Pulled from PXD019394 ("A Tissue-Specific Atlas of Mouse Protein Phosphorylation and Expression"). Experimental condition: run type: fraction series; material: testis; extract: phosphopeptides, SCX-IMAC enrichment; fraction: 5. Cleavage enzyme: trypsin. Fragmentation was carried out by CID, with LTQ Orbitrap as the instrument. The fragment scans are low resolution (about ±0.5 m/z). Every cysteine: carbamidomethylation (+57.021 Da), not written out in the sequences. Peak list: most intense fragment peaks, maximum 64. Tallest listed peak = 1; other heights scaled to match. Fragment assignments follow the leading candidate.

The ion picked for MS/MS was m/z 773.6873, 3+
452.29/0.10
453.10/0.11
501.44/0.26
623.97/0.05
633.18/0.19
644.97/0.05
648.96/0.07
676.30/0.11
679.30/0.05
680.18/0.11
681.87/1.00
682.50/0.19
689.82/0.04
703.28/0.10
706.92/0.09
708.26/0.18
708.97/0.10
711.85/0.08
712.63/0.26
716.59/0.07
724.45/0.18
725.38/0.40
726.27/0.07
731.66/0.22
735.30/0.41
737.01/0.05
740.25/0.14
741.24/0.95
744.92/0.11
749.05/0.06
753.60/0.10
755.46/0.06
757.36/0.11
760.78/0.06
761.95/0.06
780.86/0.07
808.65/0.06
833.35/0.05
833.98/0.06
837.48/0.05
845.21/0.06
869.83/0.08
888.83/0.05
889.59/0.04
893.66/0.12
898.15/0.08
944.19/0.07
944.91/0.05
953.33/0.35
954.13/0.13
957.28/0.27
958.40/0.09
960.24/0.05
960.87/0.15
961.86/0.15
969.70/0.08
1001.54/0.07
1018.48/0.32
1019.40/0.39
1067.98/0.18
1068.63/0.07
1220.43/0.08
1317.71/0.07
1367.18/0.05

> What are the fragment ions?
1001.54 = y8+, 501.44 = y8++, 681.87 = y11++, 725.38 = y12++, 833.35 = y14++, 898.15 = y15++, 1018.48 = y17++, 1067.98 = y18++, 712.63 = y18+++, 452.29 = y8-H3PO4++, 676.30 = y12-H3PO4++, 780.86 = y13-H2O++, 969.70 = y17-H3PO4++, 1019.40 = y18-H3PO4++, 724.45 = b7-NH3+, 1317.71 = b13-H3PO4+, 633.18 = y10++ or y11-H3PO4++, 708.26 = b13++ or b14-H3PO4++, 741.24 = prec-H3PO4+++

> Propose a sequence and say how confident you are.
ALVIQESESPPS[Phospho]PPPS[Phospho]PDRR
Conf.: very high